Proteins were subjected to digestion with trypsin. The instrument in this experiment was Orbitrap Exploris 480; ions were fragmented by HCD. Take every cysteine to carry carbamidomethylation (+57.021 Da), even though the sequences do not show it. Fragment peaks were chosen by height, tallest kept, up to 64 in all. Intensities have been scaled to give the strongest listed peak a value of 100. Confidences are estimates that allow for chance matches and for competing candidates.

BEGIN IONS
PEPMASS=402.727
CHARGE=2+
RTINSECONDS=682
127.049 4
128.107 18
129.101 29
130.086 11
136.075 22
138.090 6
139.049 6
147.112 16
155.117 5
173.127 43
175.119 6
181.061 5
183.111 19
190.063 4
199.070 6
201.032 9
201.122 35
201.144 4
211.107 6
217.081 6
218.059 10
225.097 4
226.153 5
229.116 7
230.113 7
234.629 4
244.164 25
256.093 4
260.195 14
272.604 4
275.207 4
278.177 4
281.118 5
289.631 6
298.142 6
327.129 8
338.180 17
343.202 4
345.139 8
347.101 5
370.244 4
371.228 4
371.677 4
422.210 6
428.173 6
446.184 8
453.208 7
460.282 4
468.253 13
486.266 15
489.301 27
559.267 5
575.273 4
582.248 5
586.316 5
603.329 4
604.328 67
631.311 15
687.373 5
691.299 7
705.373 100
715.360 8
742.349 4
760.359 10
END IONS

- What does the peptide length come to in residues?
  7 residues long.

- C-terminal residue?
  K, lysine.

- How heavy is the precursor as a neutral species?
  It is 803.439 Da, since (m/z − 1.00728) × 2 gives that value.

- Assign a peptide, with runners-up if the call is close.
  VTDTQLK
Certainty: 98%

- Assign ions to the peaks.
  147.112 = y_1 +K | 260.195 = y_2 +L | 489.301 = y_4 +TQ | 604.328 = y_5 +D | 705.373 = y_6 +T | 201.122 = b_2 +VT | 129.101 = y_1-18 | 130.086 = y_1-17 | 370.244 = y_3-18 | 371.228 = y_3-17 | 586.316 = y_5-18 | 183.111 = b_2-18 | 173.127 = a_2 | 199.070 = internal-TD-18 | 217.081 = internal-TD | 230.113 = internal-TQ | 327.129 = internal-DTQ-18 | 345.139 = internal-DTQ | 446.184 = internal-TDTQ

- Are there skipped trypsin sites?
  No missed cleavages.

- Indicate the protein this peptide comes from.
  Probable endochitinase (cht-1, Q11174), residues 124 to 130.

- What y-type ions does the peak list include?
  y1, y2, y4, y5 and y6.

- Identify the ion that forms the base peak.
  It is y_6 at m/z 705.373: the last 6 residues (TDTQLK), charge 1+.